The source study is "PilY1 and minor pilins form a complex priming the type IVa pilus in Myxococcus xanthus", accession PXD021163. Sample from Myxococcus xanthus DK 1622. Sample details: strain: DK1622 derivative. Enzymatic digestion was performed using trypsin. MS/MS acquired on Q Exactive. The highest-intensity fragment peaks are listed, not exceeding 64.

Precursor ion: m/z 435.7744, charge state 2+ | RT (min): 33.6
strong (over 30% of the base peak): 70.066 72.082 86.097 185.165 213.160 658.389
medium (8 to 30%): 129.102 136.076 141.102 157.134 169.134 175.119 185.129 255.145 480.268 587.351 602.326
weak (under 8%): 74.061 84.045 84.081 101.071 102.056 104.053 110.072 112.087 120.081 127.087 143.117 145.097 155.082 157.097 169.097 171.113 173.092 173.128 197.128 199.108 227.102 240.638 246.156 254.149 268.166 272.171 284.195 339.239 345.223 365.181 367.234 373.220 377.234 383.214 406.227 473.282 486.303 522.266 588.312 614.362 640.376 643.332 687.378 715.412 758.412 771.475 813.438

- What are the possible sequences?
  VLATLTPR
Estimated probability: 99%

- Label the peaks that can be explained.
  m/z 175.12: y1
m/z 272.17: y2
m/z 373.22: y3
m/z 486.30: y4
m/z 587.35: y5
m/z 658.39: y6
m/z 771.48: y7
m/z 213.16: b2
m/z 284.20: b3
m/z 255.15: y2-17
m/z 640.38: y6-18
m/z 377.23: y7-18^2
m/z 367.23: b4-18
m/z 185.17: a2
m/z 145.10: internal AT-28
m/z 155.08: internal AT-18
m/z 157.13: internal LA-28
m/z 171.11: internal TP-28
m/z 173.09: internal AT
m/z 185.13: internal LA
m/z 199.11: internal TP
m/z 70.07: immonium P
m/z 72.08: immonium V
m/z 74.06: immonium T
m/z 86.10: immonium L/I
m/z 112.09: immonium R-17
Likely co-fragmented peptide: APEPVGLYPHAR, charge 3, m/z 436.24; its peaks: b2 169.10, y2 246.16, y3 383.21, y4 480.27, y5 643.33, y7 813.44